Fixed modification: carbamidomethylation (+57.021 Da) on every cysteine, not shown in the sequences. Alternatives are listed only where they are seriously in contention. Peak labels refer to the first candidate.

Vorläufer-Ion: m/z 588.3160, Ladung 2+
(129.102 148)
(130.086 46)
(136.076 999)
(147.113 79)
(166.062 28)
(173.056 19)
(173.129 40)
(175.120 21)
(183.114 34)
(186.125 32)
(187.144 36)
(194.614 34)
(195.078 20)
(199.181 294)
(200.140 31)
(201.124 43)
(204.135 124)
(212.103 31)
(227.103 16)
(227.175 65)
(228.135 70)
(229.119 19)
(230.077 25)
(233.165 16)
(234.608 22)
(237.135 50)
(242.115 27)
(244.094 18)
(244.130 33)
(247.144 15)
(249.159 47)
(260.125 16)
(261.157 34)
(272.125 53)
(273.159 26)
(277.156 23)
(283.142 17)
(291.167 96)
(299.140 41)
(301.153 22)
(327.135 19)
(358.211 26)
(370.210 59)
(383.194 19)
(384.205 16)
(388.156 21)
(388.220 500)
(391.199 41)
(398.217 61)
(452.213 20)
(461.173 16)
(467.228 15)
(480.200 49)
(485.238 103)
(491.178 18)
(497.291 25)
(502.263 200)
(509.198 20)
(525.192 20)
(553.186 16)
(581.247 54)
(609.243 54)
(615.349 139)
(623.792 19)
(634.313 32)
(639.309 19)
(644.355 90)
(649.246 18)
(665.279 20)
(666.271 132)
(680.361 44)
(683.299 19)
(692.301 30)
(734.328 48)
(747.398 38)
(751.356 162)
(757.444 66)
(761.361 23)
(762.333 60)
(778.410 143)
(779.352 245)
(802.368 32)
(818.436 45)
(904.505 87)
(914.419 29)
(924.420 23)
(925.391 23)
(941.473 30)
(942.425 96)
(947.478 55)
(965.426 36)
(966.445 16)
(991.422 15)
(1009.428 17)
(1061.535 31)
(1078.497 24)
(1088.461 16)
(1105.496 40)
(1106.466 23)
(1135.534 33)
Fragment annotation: 147.113 y1, 204.135 y2, 261.157 y3, 398.217 y4, 497.291 y5, 644.355 y6, 757.444 y7, 904.505 y8, 173.056 b2, 272.125 b3, 778.410 b7, 129.102 y1-H2O, 130.086 y1-NH3, 186.125 y2-H2O, 244.130 a3
Best candidate: N[+0.9840]GVFLFVHGGK, probability 90%
Formula: C56H82N14O14 | Theoretical neutral mass: 1174.6135 Da | Explained intensity: 17% | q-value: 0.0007 | Measured neutral mass: 1174.617 Da

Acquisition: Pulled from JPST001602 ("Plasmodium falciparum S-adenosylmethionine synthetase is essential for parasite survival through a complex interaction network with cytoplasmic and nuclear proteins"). The sample: organism: Plasmodium falciparum; strain: NF54; extract: streptavidin pull-down of biotinylated proteins; method: nanoLC-MS/MS Orbitrap Exploris 480 DDA positive mode. Enzymatic digestion was performed using trypsin. The data were collected using HCD fragmentation.